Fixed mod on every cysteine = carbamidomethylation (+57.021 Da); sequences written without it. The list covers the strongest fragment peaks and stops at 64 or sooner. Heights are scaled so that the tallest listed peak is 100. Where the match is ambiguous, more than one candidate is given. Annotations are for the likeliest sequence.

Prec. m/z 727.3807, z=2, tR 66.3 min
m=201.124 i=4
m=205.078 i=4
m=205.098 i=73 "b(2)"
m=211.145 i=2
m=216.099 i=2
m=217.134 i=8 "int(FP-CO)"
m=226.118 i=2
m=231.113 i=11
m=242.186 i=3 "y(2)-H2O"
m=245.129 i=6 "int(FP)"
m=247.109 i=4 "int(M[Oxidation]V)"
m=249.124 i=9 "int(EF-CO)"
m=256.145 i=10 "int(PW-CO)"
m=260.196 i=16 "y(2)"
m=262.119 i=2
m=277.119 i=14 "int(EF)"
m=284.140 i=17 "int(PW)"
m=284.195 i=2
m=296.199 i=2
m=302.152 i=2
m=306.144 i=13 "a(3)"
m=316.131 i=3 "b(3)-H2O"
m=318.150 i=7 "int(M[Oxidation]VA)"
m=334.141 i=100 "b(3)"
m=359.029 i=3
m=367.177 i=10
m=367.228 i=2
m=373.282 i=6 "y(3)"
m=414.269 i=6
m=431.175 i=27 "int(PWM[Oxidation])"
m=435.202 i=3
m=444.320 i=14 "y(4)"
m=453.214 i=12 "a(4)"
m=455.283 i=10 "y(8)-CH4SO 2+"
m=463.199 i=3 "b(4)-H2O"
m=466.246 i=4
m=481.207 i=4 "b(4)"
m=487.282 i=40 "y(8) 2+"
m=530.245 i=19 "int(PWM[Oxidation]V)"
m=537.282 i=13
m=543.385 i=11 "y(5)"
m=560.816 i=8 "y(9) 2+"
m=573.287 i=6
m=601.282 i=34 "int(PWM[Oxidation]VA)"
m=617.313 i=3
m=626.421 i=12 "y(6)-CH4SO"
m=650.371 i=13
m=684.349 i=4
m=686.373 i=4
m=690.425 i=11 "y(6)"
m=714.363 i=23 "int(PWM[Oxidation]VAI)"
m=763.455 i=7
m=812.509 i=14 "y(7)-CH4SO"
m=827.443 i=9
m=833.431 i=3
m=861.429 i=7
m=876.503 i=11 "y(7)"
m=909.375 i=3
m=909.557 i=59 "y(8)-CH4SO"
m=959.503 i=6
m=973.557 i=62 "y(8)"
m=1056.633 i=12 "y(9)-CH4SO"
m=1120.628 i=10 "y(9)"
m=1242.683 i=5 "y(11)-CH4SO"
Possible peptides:
#1 FGEFPWM[Oxidation]VAILK, 99%
Mods: oxidation on M7
Elemental formula: C72H104N14O16S
Monoisotopic mass: 1452.7475 Da
Mass error: -0.5 ppm
Matched intensity: 83%
Backbone bonds with an ion: 9 of 11
Measured neutral mass: 1452.747 Da
Order not fixed by the main ion series: F1-G2, L11-K12

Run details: The sample originates from Galleria mellonella. Saliva diluted in Tris-Cl/NaCl/DTT/glycerol buffer; tryptic peptides separated on Easy-nLC 1000 with PepMap C18 (15 cm), 60 min gradient; Q Exactive HF, data-dependent top-15 HCD, positive mode; Sequest/Proteome Discoverer search. The sample: material: saliva; time: larva; medium: beeswax. Proteolysis was carried out with trypsin. What were the spectra measured on? Q Exactive HF.